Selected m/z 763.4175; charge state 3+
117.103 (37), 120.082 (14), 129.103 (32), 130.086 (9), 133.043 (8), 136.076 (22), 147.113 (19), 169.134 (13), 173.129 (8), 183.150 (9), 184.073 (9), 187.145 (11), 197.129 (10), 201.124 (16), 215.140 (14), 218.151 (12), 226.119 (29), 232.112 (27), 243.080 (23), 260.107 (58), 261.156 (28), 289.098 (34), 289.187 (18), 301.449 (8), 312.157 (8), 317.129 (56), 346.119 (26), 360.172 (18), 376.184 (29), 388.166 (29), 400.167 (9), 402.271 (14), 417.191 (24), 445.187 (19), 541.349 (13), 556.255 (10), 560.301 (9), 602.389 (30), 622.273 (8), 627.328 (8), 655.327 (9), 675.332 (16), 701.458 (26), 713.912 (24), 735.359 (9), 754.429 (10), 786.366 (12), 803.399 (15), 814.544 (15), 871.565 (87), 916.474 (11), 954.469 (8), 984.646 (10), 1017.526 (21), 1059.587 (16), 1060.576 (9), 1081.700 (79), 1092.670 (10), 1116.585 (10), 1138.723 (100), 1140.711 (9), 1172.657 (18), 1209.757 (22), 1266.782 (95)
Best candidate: ISYEELKPVIVTIQDAIN[Deamidated]NK
Reliability: 90%
Other candidates: ISYEELKPVIVTIQDAINN[Deamidated]K, probability 5%
Too few site-determining ions to place the modification firmly.
Modifications: deamidation on N18 | Formula: C103H170N24O34 | Backbone bonds with an ion: 12 of 19 | Source protein: Xanthine dehydrogenase/oxidase (xdh, E7F022) | Residues: 708-727 | Species: Danio rerio | Measured neutral mass: 2287.231 Da | Order taken from the database: I1-S2, Y3-E5, K7-I10, A16-I17
Assignments (top candidate): y(1)+ at 147.11; y(2)+ at 261.16; y(3)+ at 376.18; y(5)+ at 560.30; y(6)+ at 675.33; y(7)+ at 803.40; y(8)+ at 916.47; y(9)+ at 1017.53; y(10)+ at 1116.59; b(2)+ at 201.12; b(5)+ at 622.27; b(6)+ at 735.36; b(10)+ at 1172.66; y(1)-H2O+ at 129.10; y(1)-NH3+ at 130.09; y(7)-NH3+ at 786.37; a(2)+ at 173.13; immonium Y at 136.08

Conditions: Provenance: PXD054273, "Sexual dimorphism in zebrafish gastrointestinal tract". The sample is from Danio rerio. Recorded for this sample: material: gastrointestinal tract. The protease here was trypsin. Setup: Q Exactive HF, HCD.